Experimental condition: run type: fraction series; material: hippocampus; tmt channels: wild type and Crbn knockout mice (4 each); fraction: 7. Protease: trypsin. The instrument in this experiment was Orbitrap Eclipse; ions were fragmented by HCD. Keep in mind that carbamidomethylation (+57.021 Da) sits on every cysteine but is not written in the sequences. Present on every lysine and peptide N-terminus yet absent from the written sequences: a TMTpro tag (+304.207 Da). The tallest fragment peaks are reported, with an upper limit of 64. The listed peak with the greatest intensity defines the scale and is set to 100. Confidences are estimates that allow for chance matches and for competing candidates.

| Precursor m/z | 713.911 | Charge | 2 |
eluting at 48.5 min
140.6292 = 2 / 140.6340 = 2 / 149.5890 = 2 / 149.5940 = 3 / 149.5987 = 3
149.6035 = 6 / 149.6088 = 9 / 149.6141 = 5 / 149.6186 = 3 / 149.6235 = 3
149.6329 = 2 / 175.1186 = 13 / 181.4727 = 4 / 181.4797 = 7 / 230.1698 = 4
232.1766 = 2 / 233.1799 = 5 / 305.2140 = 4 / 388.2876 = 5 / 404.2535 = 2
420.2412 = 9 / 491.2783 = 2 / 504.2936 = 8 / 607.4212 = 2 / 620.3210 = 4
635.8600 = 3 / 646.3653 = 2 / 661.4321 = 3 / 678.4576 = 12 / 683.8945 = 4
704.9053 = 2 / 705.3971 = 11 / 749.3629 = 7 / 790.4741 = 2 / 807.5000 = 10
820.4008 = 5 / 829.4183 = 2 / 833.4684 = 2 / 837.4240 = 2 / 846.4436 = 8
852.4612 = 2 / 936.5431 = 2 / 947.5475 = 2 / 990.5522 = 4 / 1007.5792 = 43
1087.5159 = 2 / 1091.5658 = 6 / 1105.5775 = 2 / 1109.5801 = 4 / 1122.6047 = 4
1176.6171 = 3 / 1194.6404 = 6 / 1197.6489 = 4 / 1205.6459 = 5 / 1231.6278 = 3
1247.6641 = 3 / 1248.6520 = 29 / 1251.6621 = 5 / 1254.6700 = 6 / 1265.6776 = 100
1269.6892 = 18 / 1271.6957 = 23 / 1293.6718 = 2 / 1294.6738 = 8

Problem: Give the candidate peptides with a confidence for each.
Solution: DAEEAKR
Confidence in the match: very strong, 99%

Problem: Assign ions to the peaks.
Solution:
1007.58 y6
175.12 y1
678.46 y3
705.40 p-NH3(2+)
807.50 y4
420.24 b1
504.29 y6(2+)
749.36 b4
820.40 b5
305.21 tag ion
990.55 y6-NH3
620.32 b3
661.43 y3-NH3
936.54 y5
404.25 y4(2+)
491.28 b2
607.42 y2
704.91 p-H2O(2+)
790.47 y4-NH3

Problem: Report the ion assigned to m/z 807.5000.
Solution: The peak at m/z 807.5000 belongs to y4, i.e. the last 4 residues (EAKR), charge 1+.

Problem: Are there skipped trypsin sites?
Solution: Count: 1. Location: after K6.

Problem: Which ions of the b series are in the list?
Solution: b1, b2, b3, b4 and b5.

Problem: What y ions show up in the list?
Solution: y1, y2, y3, y4, y5 and y6.